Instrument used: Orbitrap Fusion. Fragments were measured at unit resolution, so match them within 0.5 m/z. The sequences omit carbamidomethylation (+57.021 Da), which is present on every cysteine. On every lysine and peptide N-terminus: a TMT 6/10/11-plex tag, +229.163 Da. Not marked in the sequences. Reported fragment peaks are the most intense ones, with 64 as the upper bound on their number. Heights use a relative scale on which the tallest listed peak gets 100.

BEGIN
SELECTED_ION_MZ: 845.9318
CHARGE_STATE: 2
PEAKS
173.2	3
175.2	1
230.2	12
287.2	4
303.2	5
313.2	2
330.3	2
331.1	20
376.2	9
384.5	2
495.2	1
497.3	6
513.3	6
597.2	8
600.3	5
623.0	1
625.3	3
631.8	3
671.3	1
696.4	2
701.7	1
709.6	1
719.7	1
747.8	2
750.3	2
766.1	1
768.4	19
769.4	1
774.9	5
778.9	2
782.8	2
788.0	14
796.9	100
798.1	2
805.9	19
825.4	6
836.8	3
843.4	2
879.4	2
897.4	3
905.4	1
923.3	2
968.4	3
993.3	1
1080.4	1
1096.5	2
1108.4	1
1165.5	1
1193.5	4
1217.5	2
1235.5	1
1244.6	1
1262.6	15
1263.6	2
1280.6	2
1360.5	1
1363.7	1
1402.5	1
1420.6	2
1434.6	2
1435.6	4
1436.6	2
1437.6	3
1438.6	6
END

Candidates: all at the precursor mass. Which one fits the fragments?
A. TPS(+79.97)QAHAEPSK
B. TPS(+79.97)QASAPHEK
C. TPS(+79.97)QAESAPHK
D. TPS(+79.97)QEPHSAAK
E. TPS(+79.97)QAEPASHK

Result: E, TPS(+79.97)QAEPASHK. Matched b and y ion counts: 7 for A, 7 for B, 11 for C, 8 for D and 13 for E.

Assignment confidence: confident, 99%
Assignments: a1 at 303.2; b1 at 331.1; y1 at 376.2; b3-H3PO4 at 497.3; y2 at 513.3; y3 at 600.3; b4-H3PO4 at 625.3; y10-H3PO4(2+) at 631.8; b5-H3PO4 at 696.4; y5 at 768.4; y5+i at 769.4; precursor-H3PO4(2+) at 796.9; b6-H3PO4 at 825.4; precursor-H2O(2+) at 836.8; y6 at 897.4; b6-H2O at 905.4; b6 at 923.3; y7 at 968.4; y8 at 1096.5; y9-H3PO4 at 1165.5; b10-H3PO4 at 1217.5; y10-H3PO4 at 1262.6